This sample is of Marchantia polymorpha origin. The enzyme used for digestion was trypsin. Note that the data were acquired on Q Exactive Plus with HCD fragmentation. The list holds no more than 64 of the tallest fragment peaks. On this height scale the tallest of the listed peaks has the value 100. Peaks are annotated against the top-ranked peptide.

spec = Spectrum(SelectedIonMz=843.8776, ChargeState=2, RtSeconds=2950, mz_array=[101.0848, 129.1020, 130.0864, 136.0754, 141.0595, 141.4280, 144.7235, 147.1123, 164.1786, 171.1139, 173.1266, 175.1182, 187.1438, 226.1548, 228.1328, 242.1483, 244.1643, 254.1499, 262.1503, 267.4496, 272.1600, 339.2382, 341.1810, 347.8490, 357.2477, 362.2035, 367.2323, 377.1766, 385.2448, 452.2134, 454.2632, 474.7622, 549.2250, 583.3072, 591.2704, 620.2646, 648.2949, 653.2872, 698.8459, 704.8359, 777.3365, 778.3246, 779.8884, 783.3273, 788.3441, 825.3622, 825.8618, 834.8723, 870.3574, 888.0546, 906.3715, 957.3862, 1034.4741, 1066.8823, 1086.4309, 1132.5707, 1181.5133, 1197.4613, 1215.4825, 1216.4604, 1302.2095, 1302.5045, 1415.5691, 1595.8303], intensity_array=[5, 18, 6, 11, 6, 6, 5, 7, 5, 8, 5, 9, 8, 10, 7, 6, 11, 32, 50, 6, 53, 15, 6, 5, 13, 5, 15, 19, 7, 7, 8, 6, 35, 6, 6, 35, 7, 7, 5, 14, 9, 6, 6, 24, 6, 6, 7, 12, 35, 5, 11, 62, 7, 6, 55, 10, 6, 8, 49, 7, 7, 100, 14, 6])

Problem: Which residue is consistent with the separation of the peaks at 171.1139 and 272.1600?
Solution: For a gap of 101.0461, the match is threonine (T), with residue mass 101.0477.

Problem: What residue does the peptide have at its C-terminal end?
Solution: Residue: arginine (R).

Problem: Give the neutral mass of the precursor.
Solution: (m/z − 1.00728) × 2 = 1685.741 Da.

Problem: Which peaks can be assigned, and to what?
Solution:
136.0754  immonium Y
171.1139  b2
175.1182  y1
244.1643  a3
254.1499  b3-H2O
262.1503  y2
272.1600  b3
357.2477  a4
367.2323  b4-H2O
377.1766  y3
385.2448  b4
454.2632  b5-H2O
549.2250  y5
583.3072  b6-H2O
620.2646  y6
778.3246  y15-H2O++
783.3273  y7
834.8723  precursor-H2O++
870.3574  y8
957.3862  y9
1086.4309  y10
1197.4613  y11-H2O
1215.4825  y11
1302.5045  y12

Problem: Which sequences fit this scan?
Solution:
#1 LGTLSEESSYAGDDSR (secure)

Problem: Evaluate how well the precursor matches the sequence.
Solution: The theoretical m/z is 843.8763, which gives an error of +1.5 ppm.